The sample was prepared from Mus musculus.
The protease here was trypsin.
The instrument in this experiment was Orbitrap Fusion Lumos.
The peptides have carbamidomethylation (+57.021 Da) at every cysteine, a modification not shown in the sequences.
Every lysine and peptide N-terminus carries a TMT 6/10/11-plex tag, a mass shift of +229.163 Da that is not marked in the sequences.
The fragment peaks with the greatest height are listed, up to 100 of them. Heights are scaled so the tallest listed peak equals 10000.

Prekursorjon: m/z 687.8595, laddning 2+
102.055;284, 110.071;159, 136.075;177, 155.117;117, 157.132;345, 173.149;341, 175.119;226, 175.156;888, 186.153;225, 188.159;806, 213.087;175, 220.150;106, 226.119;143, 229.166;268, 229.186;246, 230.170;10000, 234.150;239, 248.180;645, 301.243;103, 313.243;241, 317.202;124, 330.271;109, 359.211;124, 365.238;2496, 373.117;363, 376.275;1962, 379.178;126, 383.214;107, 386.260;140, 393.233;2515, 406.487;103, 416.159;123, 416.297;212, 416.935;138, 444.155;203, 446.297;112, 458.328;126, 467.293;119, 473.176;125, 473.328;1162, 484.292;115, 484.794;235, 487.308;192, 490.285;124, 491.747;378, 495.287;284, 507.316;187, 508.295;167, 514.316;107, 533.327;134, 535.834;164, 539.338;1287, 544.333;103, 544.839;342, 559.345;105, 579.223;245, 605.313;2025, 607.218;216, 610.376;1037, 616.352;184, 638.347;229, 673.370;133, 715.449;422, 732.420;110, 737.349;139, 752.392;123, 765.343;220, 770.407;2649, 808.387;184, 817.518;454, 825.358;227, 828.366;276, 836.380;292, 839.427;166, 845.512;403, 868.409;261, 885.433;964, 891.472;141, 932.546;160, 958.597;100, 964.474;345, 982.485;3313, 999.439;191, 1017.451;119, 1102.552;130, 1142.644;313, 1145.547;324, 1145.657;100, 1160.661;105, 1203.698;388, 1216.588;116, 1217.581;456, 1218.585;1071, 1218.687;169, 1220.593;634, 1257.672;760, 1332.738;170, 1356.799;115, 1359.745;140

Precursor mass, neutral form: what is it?
Subtract 1.00728 from the m/z and multiply the result by 2: 1373.704 Da.

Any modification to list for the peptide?
Yes. Modification list: deamidation on N3.

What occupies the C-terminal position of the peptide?
It is lysine (K).

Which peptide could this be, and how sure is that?
YPN[+0.9840]CAYK, probability 99%

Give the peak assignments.
136.075  Imm-Y
230.170  cleaved tag
365.238  a1+
373.117  internal PN[+0.9840]C
376.275  y1+
393.233  b1+
444.155  internal PN[+0.9840]CA
490.285  b2+
491.747  y6++
539.338  y2+
605.313  b3+
607.218  internal PN[+0.9840]CAY
610.376  y3+
737.349  a4+
752.392  y4-H2O+
765.343  b4+
770.407  y4+
808.387  a5+
836.380  b5+
868.409  y5-NH3+
885.433  y5+
982.485  y6+
999.439  b6+

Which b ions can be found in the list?
b1, b2, b3, b4, b5 and b6.

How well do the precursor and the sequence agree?
With a calculated m/z of 687.8600, the error comes to -0.8 ppm.

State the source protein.
Ribonuclease pancreatic (RNASE1, P61823, Bos taurus), residues 118 to 124.

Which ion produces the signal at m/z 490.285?
m/z 490.285 is labelled b2+, which refers to the first 2 residues (YP), charge 1+.